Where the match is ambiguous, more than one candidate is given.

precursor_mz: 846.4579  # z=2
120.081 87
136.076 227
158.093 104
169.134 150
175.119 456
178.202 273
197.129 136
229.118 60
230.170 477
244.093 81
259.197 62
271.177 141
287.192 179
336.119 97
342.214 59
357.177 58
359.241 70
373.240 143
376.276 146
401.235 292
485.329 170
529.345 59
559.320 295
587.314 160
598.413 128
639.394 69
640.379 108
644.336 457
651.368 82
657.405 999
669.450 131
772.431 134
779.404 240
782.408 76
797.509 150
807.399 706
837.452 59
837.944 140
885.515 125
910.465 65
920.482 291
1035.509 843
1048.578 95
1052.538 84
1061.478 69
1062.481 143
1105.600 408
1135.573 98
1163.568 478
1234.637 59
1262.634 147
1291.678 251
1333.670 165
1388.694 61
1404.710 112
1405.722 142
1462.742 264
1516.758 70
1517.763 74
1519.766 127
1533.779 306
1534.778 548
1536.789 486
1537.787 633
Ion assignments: 657.405 y6, 1035.509 b7, 807.399 b5, 1163.568 b8, 230.170 tag ion, 644.336 b4, 175.119 y1, 1105.600 y10, 559.320 a3, 401.235 b2, 920.482 b6, 1291.678 y11, 779.404 a5, 136.076 imm Y, 287.192 b1, 1333.670 b10, 587.314 b3, 1262.634 b9, 373.240 a2, 1405.722 y12, 271.177 y2-NH3, 837.944 p-NH3^2, 772.431 y7, 885.515 y8, 1404.710 b11, 640.379 y6-NH3, 158.093 y1-NH3, 1135.573 a8, 1048.578 y9, 244.093 internal DQ, 359.241 y3, 259.197 a1, 1388.694 y12-NH3, 229.118 internal LD, 837.452 p-H2O^2, 529.345 y5, 342.214 y3-NH3, 1234.637 a9, 357.177 internal LDQ
Rank 1: [TMT6plex]-GNWGYLDQVAALR
Conf.: high, 99%
Runners-up: none found
Chemical formula: C74[13C]4H119N20[15N]O21; Monoisotopic mass: 1690.8994 Da; Precursor mass error: +1.1 ppm; Intensity explained: 66%; Cleavages seen: 12 of 12; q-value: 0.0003; Neutral mass: 1690.901 Da; Order not shown by the fragments: none

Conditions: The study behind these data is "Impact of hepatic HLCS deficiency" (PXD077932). Sample species: Mus musculus. Conditions of this sample: run type: fraction series; material: liver; genotype: Hlcs floxed; time: 24 h fasted; tmt mix: eGFP-injected control and iCre-injected Hlcs liver knockout; fraction: 8. The proteins had been digested by trypsin. For these measurements the instrument was Orbitrap Fusion Lumos and fragmentation was done by HCD.